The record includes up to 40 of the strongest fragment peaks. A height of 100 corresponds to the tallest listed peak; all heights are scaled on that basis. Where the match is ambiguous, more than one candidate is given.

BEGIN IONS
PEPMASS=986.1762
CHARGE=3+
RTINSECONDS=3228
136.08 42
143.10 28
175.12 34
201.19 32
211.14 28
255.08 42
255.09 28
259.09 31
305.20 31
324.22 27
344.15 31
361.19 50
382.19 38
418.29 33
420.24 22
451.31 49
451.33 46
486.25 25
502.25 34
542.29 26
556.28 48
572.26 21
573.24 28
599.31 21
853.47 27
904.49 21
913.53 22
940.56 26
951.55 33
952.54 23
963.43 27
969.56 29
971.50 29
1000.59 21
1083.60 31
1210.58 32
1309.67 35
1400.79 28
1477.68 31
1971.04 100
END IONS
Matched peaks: 175.12 [y(1) +R]; 542.29 [y(5)]; 599.31 [y(6) +G]; 1083.60 [y(11)]; 556.28 [b(5)]; 853.47 [b(8) +PSL]; 952.54 [b(9) +V]; 1210.58 [b(11) +EE]; 1309.67 [b(12) +V]
Potential peptides:
- RANVDPSLVEEVFFGNVISANVGQAPAR (probable)
Modified residues: none
Formula: C130H206N38O41
Theoretical neutral mass: 2955.5203 Da
Explained intensity: 21%
Protein: Acetoacetyl-coenzyme A thiolase (ACAT, A0A0R4UZT6)
Protein positions: 50-77
Neutral mass: 2955.507 Da
Order not shown by the fragments: R1-D5, P6-L8, F13-V17, I18-V22, Q24-A27

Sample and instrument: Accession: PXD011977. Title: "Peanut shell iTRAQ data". The sample under study is from Arachis hypogaea. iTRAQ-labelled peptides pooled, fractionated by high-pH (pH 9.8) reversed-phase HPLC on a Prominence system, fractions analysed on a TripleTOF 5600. Protease used: trypsin. Instrument | TripleTOF 5600.